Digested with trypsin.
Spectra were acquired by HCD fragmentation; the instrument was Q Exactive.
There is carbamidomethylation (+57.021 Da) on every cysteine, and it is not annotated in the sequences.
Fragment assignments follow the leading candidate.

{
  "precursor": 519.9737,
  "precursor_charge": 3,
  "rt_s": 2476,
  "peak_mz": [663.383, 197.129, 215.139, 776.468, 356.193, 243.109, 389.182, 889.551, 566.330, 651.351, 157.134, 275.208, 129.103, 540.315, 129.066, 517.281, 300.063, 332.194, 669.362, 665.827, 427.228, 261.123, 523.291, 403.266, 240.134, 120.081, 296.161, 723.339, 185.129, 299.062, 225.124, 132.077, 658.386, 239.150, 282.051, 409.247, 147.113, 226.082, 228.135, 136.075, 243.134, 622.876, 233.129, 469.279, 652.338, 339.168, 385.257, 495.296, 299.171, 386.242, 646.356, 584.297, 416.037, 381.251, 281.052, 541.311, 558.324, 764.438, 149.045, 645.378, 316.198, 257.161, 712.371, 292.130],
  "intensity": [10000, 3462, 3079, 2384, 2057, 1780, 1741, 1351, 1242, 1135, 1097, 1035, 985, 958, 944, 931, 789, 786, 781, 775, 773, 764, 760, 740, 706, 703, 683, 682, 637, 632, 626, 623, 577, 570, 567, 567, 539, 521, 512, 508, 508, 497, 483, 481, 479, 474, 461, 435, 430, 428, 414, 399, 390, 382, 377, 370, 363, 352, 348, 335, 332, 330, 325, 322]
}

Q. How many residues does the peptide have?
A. The peptide has 13 residues.

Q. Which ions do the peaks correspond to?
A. y1 147.113, y2 275.208, y3 403.266, y4 566.330, y5 663.383, y5^2+ 332.194, y6 776.468, y7 889.551, y10^2+ 622.876, y11^2+ 658.386, b2 243.134, b6 669.362, y1-H2O 129.103, y3-H2O 385.257, y3-NH3 386.242, y5-NH3 646.356, b2-H2O 225.124, b3-H2O 296.161, b4-H2O 409.247, b5-H2O 523.291, b6-H2O 651.351, b7-H2O 764.438, a2 215.139, int IA-CO 157.134, int IA 185.129, int LN 228.135, int PY-CO 233.129, int NQ 243.109, int QK 257.161, int PY 261.123, int YQ 292.130, int ALN 299.171, int LNQ 356.193, int PYQ 389.182, int ALNQ 427.228, int LNQL 469.279, int PYQK 517.281, imm(Y) 136.075

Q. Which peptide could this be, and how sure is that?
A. EIALNQLIPYQKK - 0.99